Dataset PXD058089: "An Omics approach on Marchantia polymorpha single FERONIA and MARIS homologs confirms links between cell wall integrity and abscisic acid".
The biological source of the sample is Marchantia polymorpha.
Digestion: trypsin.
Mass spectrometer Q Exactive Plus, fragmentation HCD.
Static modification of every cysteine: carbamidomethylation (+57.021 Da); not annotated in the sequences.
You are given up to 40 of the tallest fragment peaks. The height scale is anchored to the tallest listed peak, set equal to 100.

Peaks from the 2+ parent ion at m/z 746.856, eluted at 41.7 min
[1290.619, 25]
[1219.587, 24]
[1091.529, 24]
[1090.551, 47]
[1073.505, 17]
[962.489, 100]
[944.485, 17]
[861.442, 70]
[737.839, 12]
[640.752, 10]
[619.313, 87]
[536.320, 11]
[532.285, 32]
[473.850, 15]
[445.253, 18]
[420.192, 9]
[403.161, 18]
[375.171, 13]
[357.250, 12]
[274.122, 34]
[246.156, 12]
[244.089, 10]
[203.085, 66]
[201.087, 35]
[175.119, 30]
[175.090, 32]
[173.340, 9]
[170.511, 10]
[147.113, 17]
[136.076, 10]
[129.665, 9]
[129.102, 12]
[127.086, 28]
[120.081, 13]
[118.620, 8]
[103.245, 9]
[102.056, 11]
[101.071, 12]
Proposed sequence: AMAEQTLESSGAAAR
Estimated confidence: confident, 99%
Theoretical neutral mass: 1491.6988 Da; Bonds covered: 10 of 14; Protein's organism: Marchantia polymorpha; Peptide ends: one end was not made by the enzyme; Stretches of unproven order: A1-M2, L7-E8, G11-A13
Peak labels:
[1290.619, 25] y13
[1219.587, 24] y12
[1091.529, 24] none
[1090.551, 47] y11
[1073.505, 17] y11-NH3
[962.489, 100] y10
[944.485, 17] y10-H2O
[861.442, 70] y9
[737.839, 12] precursor-H2O++
[640.752, 10] none
[619.313, 87] y7
[536.320, 11] none
[532.285, 32] y6
[473.850, 15] none
[445.253, 18] y5
[420.192, 9] none
[403.161, 18] b4
[375.171, 13] a4
[357.250, 12] none
[274.122, 34] b3
[246.156, 12] y2
[244.089, 10] none
[203.085, 66] b2
[201.087, 35] int AE
[175.119, 30] y1
[175.090, 32] a2
[173.340, 9] none
[170.511, 10] none
[147.113, 17] none
[136.076, 10] none
[129.665, 9] none
[129.102, 12] none
[127.086, 28] none
[120.081, 13] none
[118.620, 8] none
[103.245, 9] none
[102.056, 11] imm E
[101.071, 12] imm Q